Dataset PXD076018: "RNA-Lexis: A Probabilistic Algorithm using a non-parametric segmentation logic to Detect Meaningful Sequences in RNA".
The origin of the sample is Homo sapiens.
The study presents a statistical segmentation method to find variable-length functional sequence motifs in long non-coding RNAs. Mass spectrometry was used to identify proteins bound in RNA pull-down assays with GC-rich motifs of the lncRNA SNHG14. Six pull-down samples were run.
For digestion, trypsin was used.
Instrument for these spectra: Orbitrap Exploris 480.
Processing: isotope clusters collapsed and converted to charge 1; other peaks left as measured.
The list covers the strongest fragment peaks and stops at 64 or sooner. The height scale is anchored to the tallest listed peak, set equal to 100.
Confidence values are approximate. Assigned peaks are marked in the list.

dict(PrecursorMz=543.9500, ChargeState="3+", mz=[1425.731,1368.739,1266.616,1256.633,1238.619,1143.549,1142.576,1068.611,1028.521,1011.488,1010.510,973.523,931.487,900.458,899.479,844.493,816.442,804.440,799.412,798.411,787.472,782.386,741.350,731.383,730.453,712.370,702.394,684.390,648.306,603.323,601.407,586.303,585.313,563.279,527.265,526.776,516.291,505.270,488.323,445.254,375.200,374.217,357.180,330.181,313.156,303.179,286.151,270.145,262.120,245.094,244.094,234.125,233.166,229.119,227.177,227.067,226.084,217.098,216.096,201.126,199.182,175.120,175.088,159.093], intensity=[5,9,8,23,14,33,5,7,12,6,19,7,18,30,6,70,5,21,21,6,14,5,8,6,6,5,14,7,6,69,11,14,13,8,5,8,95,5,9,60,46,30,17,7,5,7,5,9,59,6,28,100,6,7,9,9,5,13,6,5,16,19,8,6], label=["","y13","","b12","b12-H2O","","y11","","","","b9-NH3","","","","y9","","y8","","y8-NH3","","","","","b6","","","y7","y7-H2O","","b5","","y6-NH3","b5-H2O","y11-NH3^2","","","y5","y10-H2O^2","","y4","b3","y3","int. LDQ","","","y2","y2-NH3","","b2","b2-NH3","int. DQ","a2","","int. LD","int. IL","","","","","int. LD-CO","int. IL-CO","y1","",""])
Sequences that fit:
- NFILDQT(-h2o)NVSAAAQR: moderate, 70%
- NFILD(-h2o)QTNVSAAAQR: very weak, 20%
Same sequence; the site is what is uncertain.
Measured neutral mass: 1628.828 Da